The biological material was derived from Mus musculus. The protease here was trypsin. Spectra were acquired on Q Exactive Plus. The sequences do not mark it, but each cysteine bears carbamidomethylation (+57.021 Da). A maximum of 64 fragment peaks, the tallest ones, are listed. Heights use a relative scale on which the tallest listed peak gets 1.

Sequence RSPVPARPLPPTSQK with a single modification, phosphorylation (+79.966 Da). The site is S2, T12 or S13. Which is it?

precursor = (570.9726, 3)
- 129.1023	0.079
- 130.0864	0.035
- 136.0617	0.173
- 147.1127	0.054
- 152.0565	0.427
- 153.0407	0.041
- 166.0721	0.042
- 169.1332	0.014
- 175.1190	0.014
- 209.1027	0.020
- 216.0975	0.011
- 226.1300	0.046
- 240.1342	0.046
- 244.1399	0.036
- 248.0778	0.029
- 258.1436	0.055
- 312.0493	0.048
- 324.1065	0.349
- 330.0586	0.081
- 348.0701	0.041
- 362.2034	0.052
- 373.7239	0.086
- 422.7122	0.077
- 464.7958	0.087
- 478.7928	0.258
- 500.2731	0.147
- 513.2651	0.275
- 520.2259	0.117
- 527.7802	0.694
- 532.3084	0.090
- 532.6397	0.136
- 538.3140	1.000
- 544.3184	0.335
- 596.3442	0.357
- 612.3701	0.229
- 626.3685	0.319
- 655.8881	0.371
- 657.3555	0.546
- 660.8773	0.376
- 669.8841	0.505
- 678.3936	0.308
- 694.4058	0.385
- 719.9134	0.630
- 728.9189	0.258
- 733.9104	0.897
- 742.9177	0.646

It is on S2, making the peptide RS[Phospho]PVPARPLPPTSQK. Evidence: b9++ at 527.7802, y6 at 657.3555 and y13++ at 694.4058. Fits S2. Does not fit T12. Fits S2, not S13: b9++ at 527.7802, y6 at 657.3555 and y13++ at 694.4058.

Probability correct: 99%
Identified fragments:
y1-H2O: 129.10
y1-NH3: 130.09
y1: 147.11
internal-SQ: 216.10
b2-H3PO4: 226.13
y2-NH3: 258.14
b2: 324.11
y3: 362.20
b7-H3PO4++: 373.72
b7++: 422.71
b9-H3PO4++: 478.79
b4: 520.23
b9++: 527.78
parent-H3PO4+++: 538.31
y11++: 596.34
b12-H3PO4++: 626.37
y6: 657.36
b13-H3PO4++: 669.88
y13++: 694.41
y14-H3PO4++: 728.92
b14-H3PO4++: 733.91